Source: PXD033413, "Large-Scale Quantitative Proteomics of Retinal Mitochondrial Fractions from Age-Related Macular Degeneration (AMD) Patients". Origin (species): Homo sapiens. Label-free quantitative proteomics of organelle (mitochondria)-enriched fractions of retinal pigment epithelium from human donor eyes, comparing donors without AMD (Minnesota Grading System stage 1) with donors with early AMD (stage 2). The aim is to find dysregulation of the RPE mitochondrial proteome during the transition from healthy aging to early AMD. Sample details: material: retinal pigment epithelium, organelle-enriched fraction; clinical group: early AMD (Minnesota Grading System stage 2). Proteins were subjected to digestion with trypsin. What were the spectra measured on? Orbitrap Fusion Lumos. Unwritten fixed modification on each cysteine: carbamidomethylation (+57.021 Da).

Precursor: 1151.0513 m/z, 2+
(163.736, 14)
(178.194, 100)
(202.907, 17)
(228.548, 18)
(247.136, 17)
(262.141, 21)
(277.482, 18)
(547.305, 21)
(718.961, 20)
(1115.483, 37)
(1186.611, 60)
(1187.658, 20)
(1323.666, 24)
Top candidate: FTCEQALQHPWIAGDTALDK
Certainty: 60%
Precursor neutral mass: 2300.088 Da
Fragment annotation: 262.141 = y2, 547.305 = y5, 1115.483 = b9, 1186.611 = y11, 1323.666 = y12